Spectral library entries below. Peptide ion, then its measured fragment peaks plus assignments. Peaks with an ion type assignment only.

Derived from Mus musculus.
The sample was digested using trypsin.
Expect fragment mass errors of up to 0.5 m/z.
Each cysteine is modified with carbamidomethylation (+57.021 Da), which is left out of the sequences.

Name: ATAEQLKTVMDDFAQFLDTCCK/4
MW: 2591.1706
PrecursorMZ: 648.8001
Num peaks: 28
145.10 19 a2
147.18 7 y1
155.13 14 b2-H2O
173.11 28 b2
226.14 14 b3-H2O
307.20 32 y2
373.16 8 b4
449.09 9 y3-H2O
467.20 28 y3
468.21 7 y3 13C
568.21 46 y4
569.17 10 y4 13C
614.31 12 b6
643.32 6 b12-H2O 2+
652.26 17 b12 2+
665.19 10 y5-H2O
666.27 11 y5-NH3
683.24 100 y5
684.28 47 y5 13C
778.34 7 y6-H2O
796.30 54 y6
797.36 20 y6 13C
843.48 11 b8
924.47 10 b9-H2O
942.47 11 b9
943.44 32 y7
1073.57 8 b10
1303.65 18 b12
ID confidence: very strong, 99%